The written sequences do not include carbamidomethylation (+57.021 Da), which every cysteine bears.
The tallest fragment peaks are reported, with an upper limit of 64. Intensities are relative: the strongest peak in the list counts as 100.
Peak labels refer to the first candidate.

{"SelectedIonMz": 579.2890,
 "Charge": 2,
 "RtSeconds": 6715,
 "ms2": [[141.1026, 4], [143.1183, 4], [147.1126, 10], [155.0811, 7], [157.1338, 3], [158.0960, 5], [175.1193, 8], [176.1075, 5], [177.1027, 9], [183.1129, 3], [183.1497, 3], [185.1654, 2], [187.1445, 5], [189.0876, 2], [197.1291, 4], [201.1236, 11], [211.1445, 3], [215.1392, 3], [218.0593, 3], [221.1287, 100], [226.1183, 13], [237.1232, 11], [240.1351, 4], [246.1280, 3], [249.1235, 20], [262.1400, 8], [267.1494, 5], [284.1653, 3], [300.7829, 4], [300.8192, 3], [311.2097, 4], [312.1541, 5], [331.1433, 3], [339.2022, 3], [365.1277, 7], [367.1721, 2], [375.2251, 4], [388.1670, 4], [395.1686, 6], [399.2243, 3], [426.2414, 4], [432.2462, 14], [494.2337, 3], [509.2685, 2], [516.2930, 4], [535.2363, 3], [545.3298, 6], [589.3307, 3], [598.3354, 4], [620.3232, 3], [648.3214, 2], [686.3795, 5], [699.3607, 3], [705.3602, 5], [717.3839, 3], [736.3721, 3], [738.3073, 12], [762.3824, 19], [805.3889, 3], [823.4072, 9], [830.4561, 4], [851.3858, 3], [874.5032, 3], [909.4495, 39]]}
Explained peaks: y1 147.1126, internal-GC 218.0593, a2 221.1287, b2 249.1235, y2 262.1400, internal-GCI 331.1433, internal-FGC 365.1277, y3 375.2251, internal-GCIG 388.1670, internal-IGID 399.2243, y4 432.2462, y5 545.3298, y6 705.3602, y7 762.3824, y8 909.4495
Candidate: TFFGCIGIDK
Estimated probability: 0.99
Could also be: n/a
Mods: only the fixed ones
Elemental formula: C53H80N12O15S
Source protein: Adenosine kinase (Adk, Q64640)
Location: 101-110
Neutral mass: 1156.563 Da
Peptide ends: one end was not made by the enzyme

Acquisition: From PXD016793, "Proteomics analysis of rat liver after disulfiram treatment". The sample analysed here came from Rattus norvegicus. Conditions of this sample: strain: Sprague-Dawley; material: liver; treatment: none (standard diet alone); dose: 0 mg/kg body weight; medium: standard diet; time: 12 weeks. The digestion used trypsin. MS/MS on Q Exactive, fragmentation by HCD.